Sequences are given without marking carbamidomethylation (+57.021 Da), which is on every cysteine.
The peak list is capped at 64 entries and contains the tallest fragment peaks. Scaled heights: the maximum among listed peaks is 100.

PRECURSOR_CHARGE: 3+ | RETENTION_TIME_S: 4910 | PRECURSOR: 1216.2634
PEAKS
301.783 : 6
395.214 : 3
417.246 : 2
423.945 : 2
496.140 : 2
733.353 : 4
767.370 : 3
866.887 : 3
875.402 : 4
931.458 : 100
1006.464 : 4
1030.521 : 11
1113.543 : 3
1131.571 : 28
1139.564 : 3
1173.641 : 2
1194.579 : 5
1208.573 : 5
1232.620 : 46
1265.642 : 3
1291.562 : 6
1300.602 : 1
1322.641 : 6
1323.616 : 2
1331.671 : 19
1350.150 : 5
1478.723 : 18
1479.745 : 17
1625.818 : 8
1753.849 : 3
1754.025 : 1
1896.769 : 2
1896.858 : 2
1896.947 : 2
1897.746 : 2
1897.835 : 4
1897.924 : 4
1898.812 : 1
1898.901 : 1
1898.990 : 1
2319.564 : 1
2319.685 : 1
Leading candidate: HTRPGLLSM[Oxidation]ANAGPNTN[Deamidated]GSQFFVTTVPTSWLDGR (probable, 85%)
Theoretical neutral mass: 3645.7634 Da
Precursor mass error: +1.4 ppm
Intensity explained: 80%
Protein match: Peptidyl-prolyl cis-trans isomerase (SMACR_01404, A0A8S8ZUD7)
Residues: 147-180
Order not fixed by the main ion series: H1-R3, P4-N11, P14-N15, T16-N17, G18-S19, P27-T28, S29-R34
Fragment ions:
m/z 931.46: y8
m/z 1232.62: y11
m/z 1131.57: y10
m/z 1331.67: y12
m/z 1478.72: y13
m/z 1030.52: y9
m/z 1625.82: y14
m/z 1322.64: b13
m/z 1194.58: b11
m/z 1350.15: b26-NH3(2+)
m/z 875.40: b17(2+)
m/z 733.35: y6
m/z 1897.92: y17
m/z 1113.54: y10-H2O
m/z 767.37: b15(2+)
m/z 1265.64: b12
m/z 1753.85: y15
m/z 866.89: b17-NH3(2+)
m/z 395.21: b3
m/z 1300.60: b25-NH3(2+)

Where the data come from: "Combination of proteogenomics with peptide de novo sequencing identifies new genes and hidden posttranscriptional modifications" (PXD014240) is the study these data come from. Sample organism: Sordaria macrospora. Sample details: strain: R19027 (wild type); genotype: wild type; genome: PRJNA391581; material: mycelium; time: 7 days; medium: BMM liquid medium; method: trypsin digestion, pH 8. The proteins were cleaved with trypsin.